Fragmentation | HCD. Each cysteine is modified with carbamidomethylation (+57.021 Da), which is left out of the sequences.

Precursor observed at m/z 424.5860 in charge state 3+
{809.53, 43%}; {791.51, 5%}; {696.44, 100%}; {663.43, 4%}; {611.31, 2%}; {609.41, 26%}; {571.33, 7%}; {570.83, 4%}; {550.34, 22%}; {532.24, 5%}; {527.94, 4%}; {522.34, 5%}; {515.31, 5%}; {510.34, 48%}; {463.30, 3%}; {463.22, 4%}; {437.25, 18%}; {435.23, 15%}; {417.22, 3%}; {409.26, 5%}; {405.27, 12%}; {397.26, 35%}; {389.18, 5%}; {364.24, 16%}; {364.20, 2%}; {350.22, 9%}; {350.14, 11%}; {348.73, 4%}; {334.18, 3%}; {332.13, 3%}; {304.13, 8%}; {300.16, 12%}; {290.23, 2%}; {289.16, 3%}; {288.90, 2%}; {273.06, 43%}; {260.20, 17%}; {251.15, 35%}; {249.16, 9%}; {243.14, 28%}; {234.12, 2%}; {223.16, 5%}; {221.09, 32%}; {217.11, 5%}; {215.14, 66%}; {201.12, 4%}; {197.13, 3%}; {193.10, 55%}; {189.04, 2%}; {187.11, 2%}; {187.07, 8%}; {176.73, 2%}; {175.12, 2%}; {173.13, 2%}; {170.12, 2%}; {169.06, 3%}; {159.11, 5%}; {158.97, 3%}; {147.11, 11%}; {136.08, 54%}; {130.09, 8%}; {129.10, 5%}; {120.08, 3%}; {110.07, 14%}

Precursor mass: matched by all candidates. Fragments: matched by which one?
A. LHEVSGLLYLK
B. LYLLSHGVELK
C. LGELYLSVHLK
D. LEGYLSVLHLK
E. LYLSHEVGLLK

Candidate D: LEGYLSVLHLK.

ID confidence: high, 99%
Labelled peaks: imm(H) 110.07; y1-H2O 129.10; y1-NH3 130.09; imm(Y) 136.08; y1 147.11; int SV-CO 159.11; int EG-H2O 169.06; int LS-CO 173.13; int EG 187.07; int SV 187.11; int GY-CO 193.10; int LS 201.12; a2 215.14; int GY 221.09; int LH-CO 223.16; b2 243.14; int LH 251.15; y2 260.20; b3 300.16; int EGY-H2O 332.13; int GYL 334.18; y6++ 348.73; int EGY 350.14; int VLH 350.22; int LHL 364.24; y3 397.26; y7++ 405.27; a4 435.23; int SVLH 437.25; b4 463.22; int VLHL 463.30; y4 510.34; y9++ 515.31; y10-H2O++ 570.83; y5 609.41; y6 696.44; y7-H2O 791.51; y7 809.53